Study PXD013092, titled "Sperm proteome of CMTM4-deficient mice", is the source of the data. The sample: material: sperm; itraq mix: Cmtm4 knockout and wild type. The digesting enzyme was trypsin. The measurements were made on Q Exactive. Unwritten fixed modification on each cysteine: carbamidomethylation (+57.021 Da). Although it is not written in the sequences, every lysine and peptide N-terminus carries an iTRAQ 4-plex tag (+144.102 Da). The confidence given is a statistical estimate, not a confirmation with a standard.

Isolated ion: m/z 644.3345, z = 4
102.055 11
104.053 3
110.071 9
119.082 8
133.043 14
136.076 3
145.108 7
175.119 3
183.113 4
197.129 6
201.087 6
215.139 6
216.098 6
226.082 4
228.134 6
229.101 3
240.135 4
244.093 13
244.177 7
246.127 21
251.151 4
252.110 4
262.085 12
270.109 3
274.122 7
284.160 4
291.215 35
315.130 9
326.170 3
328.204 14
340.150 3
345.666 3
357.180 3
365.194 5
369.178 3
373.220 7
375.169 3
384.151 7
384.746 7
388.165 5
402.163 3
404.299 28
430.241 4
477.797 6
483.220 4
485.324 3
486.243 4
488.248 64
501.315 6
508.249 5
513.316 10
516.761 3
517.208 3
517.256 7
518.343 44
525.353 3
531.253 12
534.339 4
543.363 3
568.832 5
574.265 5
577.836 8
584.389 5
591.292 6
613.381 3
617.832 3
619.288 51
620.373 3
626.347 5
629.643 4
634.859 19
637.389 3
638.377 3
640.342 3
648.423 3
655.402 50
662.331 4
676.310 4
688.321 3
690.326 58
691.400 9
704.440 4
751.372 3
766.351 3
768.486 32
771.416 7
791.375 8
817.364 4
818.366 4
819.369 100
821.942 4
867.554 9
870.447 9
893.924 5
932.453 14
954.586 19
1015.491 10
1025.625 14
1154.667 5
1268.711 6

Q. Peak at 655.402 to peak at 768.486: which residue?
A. Observed difference: 113.084. Matching residue: leucine or isoleucine (L/I). Residue mass: 113.084.

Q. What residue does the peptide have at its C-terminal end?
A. Lysine, i.e. K.

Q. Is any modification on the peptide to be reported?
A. None to report.

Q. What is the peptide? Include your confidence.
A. VEDMAELTCLNEASVLHNLK
Chance of being right: 0.99

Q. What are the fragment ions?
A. 102.055 (imm E), 104.053 (imm M), 110.071 (imm H), 133.043 (imm C(cam)), 145.108 (tag ion), 197.129 (int(LT-H2O)), 201.087 (int(AE)), 215.139 (int(LT)), 216.098 (int(NE-CO)), 226.082 (int(NE-H2O)), 228.134 (int(LN)), 244.093 (int(NE)), 244.177 (b1), 246.127 (int(CL-CO)), 251.151 (int(LH)), 252.110 (int(HN)), 262.085 (int(TC)), 274.122 (int(CL)), 291.215 (y1), 315.130 (int(NEA)), 328.204 (y4++), 357.180 (int(LNE)), 365.194 (int(LHN)), 373.220 (b2), 375.169 (int(LTC)), 384.746 (y5++), 388.165 (int(CLN)), 402.163 (int(NEAS)), 404.299 (y2), 477.797 (y7++), 488.248 (b3), 501.315 (y3-NH3), 513.316 (y8++), 517.208 (int(CLNE)), 518.343 (y3), 568.832 (y9-H2O++), 577.836 (y9++), 591.292 (a4), 619.288 (b4), 626.347 (y10-NH3++), 634.859 (y10++), 637.389 (y4-H2O), 638.377 (y4-NH3), 655.402 (y4), 662.331 (a5), 690.326 (b5), 691.400 (y11++), 768.486 (y5), 771.416 (y12++), 791.375 (a6), 819.369 (b6), 821.942 (y13++), 867.554 (y6), 932.453 (b7), 954.586 (y7), 1015.491 (b8-H2O), 1025.625 (y8), 1154.667 (y9), 1268.711 (y10)

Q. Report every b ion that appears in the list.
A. b1, b2, b3, b4, b5, b6 and b7.

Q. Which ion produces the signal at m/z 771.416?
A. Identity of m/z 771.416: y12++ - the last 12 residues (CLNEASVLHNLK), charge 2+.

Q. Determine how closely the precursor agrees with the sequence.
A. The m/z should be 644.3341 in theory, so the error is +0.6 ppm.

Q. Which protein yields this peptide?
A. Myosin-10 (Myh10, Q61879), residues 87 to 106 (other genes whose proteins hold it: 1).